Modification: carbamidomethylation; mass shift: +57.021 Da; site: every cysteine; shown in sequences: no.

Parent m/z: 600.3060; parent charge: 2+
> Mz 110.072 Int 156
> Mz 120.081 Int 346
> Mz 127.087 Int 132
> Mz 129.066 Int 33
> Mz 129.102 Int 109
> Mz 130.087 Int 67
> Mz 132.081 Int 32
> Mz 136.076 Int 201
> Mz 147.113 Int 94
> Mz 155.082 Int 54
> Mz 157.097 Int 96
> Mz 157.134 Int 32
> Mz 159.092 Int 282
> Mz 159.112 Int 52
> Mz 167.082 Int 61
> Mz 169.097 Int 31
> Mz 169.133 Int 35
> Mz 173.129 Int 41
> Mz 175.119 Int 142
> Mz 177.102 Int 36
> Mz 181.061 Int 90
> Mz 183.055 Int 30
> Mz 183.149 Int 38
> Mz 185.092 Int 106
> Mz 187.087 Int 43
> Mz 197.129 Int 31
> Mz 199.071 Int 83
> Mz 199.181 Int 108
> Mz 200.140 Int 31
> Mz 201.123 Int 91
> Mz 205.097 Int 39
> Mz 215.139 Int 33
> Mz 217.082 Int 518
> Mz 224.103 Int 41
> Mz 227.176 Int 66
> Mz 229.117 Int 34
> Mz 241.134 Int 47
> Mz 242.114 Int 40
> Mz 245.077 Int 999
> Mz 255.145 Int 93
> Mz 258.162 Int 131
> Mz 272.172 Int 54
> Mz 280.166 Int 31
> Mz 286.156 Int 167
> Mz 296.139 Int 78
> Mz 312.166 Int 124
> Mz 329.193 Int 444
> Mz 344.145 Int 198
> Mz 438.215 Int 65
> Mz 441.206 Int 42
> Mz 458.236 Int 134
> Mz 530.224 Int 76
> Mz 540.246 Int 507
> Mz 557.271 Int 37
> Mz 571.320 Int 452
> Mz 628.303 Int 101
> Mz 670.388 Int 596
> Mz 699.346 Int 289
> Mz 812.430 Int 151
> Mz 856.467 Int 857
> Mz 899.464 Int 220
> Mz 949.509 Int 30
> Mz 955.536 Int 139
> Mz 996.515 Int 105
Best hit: DEVWVLEGPR
P(correct): 0.99
Precursor mass error: -0.7 ppm
Matched intensity: 60%
Bond coverage: 8 of 9
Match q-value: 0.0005
Neutral mass: 1198.597 Da
Order not fixed by the main ion series: D1-E2
Peak labels:
> Mz 110.072 Int 156 (n/a)
> Mz 120.081 Int 346 (n/a)
> Mz 127.087 Int 132 (int. GP-CO)
> Mz 129.066 Int 33 (n/a)
> Mz 129.102 Int 109 (n/a)
> Mz 130.087 Int 67 (n/a)
> Mz 132.081 Int 32 (n/a)
> Mz 136.076 Int 201 (n/a)
> Mz 147.113 Int 94 (n/a)
> Mz 155.082 Int 54 (int. GP)
> Mz 157.097 Int 96 (n/a)
> Mz 157.134 Int 32 (n/a)
> Mz 159.092 Int 282 (W immonium)
> Mz 159.112 Int 52 (n/a)
> Mz 167.082 Int 61 (n/a)
> Mz 169.097 Int 31 (n/a)
> Mz 169.133 Int 35 (n/a)
> Mz 173.129 Int 41 (n/a)
> Mz 175.119 Int 142 (y1)
> Mz 177.102 Int 36 (n/a)
> Mz 181.061 Int 90 (n/a)
> Mz 183.055 Int 30 (n/a)
> Mz 183.149 Int 38 (n/a)
> Mz 185.092 Int 106 (n/a)
> Mz 187.087 Int 43 (n/a)
> Mz 197.129 Int 31 (n/a)
> Mz 199.071 Int 83 (n/a)
> Mz 199.181 Int 108 (n/a)
> Mz 200.140 Int 31 (n/a)
> Mz 201.123 Int 91 (int. EV-CO)
> Mz 205.097 Int 39 (n/a)
> Mz 215.139 Int 33 (n/a)
> Mz 217.082 Int 518 (a2)
> Mz 224.103 Int 41 (n/a)
> Mz 227.176 Int 66 (n/a)
> Mz 229.117 Int 34 (int. EV)
> Mz 241.134 Int 47 (n/a)
> Mz 242.114 Int 40 (n/a)
> Mz 245.077 Int 999 (b2)
> Mz 255.145 Int 93 (y2-NH3)
> Mz 258.162 Int 131 (int. VW-CO)
> Mz 272.172 Int 54 (y2)
> Mz 280.166 Int 31 (n/a)
> Mz 286.156 Int 167 (int. VW)
> Mz 296.139 Int 78 (n/a)
> Mz 312.166 Int 124 (y3-NH3)
> Mz 329.193 Int 444 (y3)
> Mz 344.145 Int 198 (b3)
> Mz 438.215 Int 65 (n/a)
> Mz 441.206 Int 42 (y4-NH3)
> Mz 458.236 Int 134 (y4)
> Mz 530.224 Int 76 (b4)
> Mz 540.246 Int 507 (n/a)
> Mz 557.271 Int 37 (n/a)
> Mz 571.320 Int 452 (y5)
> Mz 628.303 Int 101 (n/a)
> Mz 670.388 Int 596 (y6)
> Mz 699.346 Int 289 (n/a)
> Mz 812.430 Int 151 (n/a)
> Mz 856.467 Int 857 (y7)
> Mz 899.464 Int 220 (n/a)
> Mz 949.509 Int 30 (n/a)
> Mz 955.536 Int 139 (y8)
> Mz 996.515 Int 105 (n/a)

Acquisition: The study covers Spodoptera frugiperda and Trichoplusia ni. Sample details: strain: Sf21; material: cells; extract: tryptic peptides, high pH reversed-phase prefractionated; method: MaxQuant Andromeda peak list, HCD FTMS. Digestion enzyme: trypsin. Processing: isotope clusters collapsed and converted to charge 1; other peaks left as measured.